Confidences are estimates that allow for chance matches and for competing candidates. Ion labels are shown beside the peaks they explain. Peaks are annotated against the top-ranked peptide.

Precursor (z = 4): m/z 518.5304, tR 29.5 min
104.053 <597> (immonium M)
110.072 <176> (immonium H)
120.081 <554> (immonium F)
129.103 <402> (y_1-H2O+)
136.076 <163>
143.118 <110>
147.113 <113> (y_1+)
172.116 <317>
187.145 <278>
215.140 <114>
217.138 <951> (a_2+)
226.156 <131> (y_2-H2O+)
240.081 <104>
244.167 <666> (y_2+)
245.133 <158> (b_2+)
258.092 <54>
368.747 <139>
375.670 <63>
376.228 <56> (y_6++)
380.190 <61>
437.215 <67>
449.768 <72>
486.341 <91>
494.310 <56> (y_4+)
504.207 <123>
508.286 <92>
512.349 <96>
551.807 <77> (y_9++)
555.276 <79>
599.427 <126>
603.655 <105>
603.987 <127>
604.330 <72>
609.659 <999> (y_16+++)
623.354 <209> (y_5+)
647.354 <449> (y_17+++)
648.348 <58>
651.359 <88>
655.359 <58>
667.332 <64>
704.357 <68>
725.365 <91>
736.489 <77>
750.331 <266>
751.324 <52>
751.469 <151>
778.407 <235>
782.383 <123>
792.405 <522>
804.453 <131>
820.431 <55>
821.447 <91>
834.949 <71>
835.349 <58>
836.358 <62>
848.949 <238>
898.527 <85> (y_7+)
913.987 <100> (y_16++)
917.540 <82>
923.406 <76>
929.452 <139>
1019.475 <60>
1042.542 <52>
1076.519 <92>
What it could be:
  MLGIDRGPEGFFKELHPK | 0.99
Mods: none
Explained intensity: 51%
Cleavages seen: 9 of 17
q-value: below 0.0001
Protein's organism: Methanococcus maripaludis
Observed mass: 2070.092 Da

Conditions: Species listed for the study: Nitratidesulfovibrio vulgaris str. Hildenborough and Methanococcus maripaludis S2. Experimental condition: material: whole cells; medium: CCMA medium, anaerobic, 37 °C; time: stationary phase. Peptides were generated by digestion with trypsin. Spectra were recorded on Orbitrap Exploris 480 using HCD fragmentation.